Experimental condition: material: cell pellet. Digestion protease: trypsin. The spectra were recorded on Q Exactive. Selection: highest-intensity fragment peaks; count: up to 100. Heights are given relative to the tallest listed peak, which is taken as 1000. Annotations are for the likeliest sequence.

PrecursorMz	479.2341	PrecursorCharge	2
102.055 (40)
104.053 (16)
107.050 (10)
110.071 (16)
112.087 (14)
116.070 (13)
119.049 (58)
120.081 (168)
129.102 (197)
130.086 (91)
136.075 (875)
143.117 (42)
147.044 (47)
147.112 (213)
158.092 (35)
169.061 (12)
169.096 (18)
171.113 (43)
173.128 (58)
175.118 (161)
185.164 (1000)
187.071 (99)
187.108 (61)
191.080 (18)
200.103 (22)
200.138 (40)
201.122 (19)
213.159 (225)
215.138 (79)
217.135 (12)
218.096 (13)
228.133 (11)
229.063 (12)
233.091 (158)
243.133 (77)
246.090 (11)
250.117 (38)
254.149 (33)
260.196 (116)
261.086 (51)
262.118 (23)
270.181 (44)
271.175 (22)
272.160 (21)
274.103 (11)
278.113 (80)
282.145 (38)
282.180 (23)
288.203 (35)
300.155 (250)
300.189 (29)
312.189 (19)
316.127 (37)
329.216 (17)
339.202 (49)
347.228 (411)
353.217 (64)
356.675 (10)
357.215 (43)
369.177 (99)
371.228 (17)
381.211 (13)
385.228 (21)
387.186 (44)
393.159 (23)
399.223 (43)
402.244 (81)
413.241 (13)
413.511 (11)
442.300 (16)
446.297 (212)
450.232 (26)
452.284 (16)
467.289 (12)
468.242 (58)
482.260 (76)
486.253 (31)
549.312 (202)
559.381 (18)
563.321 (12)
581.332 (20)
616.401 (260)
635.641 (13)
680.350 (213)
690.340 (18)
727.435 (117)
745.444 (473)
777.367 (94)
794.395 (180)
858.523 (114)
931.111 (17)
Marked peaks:
  175.118 y1
  288.203 y2
  402.244 y3
  549.312 y4
  680.350 y5
  794.395 y6
  278.113 b2
  158.092 y1-NH3
  271.175 y2-NH3
  777.367 y6-NH3
  261.086 b2-NH3
  250.117 a2
  393.159 internal-NMF
  104.053 imm M
  112.087 imm R-NH3
  120.081 imm F
  136.075 imm Y
Matches:
1. YNMFNLR: almost certain
Formula: C43H64N12O11S | Error: -0.2 ppm | Cleavages seen: 6 of 6 | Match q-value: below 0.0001 | Protein: Tryptophanase (tnaA, A0AA87NSF4) | Precursor neutral mass: 956.454 Da | Residues the ladder does not order: none
Probably co-isolated: VLEGIVSLK [z=2] - y1 147.112, b2 213.159, y2 260.196, y3 347.228, b4 399.223, y4 446.297, y5 559.381, y6 616.401, y7 745.444, y8 858.523